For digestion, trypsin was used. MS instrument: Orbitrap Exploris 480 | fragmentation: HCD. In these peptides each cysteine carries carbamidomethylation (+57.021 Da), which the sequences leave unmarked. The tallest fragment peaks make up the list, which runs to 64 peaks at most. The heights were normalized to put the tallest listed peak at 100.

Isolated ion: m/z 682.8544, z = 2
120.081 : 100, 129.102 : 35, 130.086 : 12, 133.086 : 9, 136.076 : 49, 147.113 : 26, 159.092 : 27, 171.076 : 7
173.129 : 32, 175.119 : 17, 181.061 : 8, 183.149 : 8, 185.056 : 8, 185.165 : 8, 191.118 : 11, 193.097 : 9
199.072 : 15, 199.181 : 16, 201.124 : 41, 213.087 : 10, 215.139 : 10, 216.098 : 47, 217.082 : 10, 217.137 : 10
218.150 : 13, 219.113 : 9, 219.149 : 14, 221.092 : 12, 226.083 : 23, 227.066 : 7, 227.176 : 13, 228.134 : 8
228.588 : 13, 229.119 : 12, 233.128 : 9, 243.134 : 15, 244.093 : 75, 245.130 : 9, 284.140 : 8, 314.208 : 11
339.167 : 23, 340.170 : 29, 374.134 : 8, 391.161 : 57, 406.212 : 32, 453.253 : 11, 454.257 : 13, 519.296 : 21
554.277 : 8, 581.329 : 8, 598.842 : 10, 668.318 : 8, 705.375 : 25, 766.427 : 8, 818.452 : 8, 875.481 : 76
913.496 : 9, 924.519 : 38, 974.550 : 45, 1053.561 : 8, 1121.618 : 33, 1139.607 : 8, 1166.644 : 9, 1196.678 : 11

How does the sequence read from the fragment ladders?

A neutral mass of 1363.694 Da follows from the precursor at m/z 682.8544 with charge 2+.

With water plus a proton (19.018) as the starting point, the y ladder from the C-terminus reads:
y1 147.113: +128.095 = K
y2 218.150: +71.037 = A
y4 406.212: +188.062 = a gap that could be G + M, or S + T
y5 519.296: +113.084 = L/I
y6 705.375: +186.079 = W
y7 818.452: +113.077 = L/I
y8 875.481: +57.029 = G
y9 974.550: +99.069 = V
y10 1121.618: +147.068 = F
The gap from the last y ion to the whole peptide (MH+) is 243.08, which corresponds to a gap that could be D + Q, or E + N, or G + W

b ions: N-terminus first, starting mass one proton (1.007):
b2 244.093: +243.086 = a gap that could be D + Q, or E + N, or G + W
b3 391.161: +147.068 = F

From these steps alone: [243.086]FVGLWL[188.062]AK. Each L may be isoleucine.

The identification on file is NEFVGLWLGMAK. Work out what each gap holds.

243.086 = NE (calculated 243.086)
188.062 = GM (calculated 188.062)
The peptide's calculated mass is 1363.696 Da.

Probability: 99%
Fragment ions: 120.08 is imm F; 129.10 is y1-H2O; 130.09 is y1-NH3; 147.11 is y1; 159.09 is imm W; 201.12 is y2-NH3; 216.10 is a2; 218.15 is y2; 226.08 is b2-H2O; 227.07 is b2-NH3; 244.09 is b2; 374.13 is b3-NH3; 391.16 is b3; 406.21 is y4; 519.30 is y5; 705.38 is y6; 818.45 is y7; 875.48 is y8; 974.55 is y9; 1121.62 is y10